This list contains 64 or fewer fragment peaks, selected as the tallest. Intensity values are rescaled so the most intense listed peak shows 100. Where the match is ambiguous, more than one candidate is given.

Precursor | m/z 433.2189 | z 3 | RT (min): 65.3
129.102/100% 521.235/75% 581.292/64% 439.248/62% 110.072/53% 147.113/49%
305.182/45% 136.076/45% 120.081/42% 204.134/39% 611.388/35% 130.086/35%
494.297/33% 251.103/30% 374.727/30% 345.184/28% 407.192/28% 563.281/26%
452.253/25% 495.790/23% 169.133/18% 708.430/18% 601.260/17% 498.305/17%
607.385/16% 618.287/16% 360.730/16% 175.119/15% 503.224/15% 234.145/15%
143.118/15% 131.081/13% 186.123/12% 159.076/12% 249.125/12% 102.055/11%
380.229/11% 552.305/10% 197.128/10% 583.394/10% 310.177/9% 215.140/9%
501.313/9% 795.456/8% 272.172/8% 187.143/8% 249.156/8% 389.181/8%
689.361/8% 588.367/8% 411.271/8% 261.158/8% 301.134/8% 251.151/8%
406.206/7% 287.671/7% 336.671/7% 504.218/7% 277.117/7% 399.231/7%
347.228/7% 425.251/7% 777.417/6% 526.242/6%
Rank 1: DYKNPVEFTGK
Conf.: 99%
PTMs: none; Formula: C59H88N14O19; Error: -0.1 ppm; Intensity explained: 58%; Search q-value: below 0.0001; Species: Mus musculus; Precursor neutral mass: 1296.635 Da
Matched peaks: {"immonium E": 102.055, "immonium F": 120.081, "y(1)-H2O": 129.102, "y(1)-NH3": 130.086, "int. TG-CO": 131.081, "immonium Y": 136.076, "y(1)": 147.113, "int. TG": 159.076, "int. PV-CO": 169.133, "y(2)-H2O": 186.123, "int. PV": 197.128, "y(2)": 204.134, "int. FT": 249.125, "a(2)": 251.103, "int. EF": 277.117, "b(5)-NH3²⁺": 301.134, "y(3)": 305.182, "b(3)-H2O": 389.181, "int. YKN": 406.206, "b(3)": 407.192, "y(4)": 452.253, "b(4)-H2O": 503.224, "b(4)": 521.235, "y(5)-H2O": 563.281, "y(5)": 581.292, "b(5)-NH3": 601.260, "b(5)": 618.287, "y(7)": 777.417}
Another precursor seems to contribute: LREVLHELYK [z=3] - y(2) 310.177, b(4) 498.305, y(4) 552.305, b(5) 611.388, y(5) 689.361

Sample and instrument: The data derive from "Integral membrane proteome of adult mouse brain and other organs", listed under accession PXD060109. Sample: Mus musculus. Conditions of this sample: genotype: wild type; material: kidney; extract: integral membrane fraction (carbonate-extracted); time: adult. The peptides come from proteins digested with trypsin.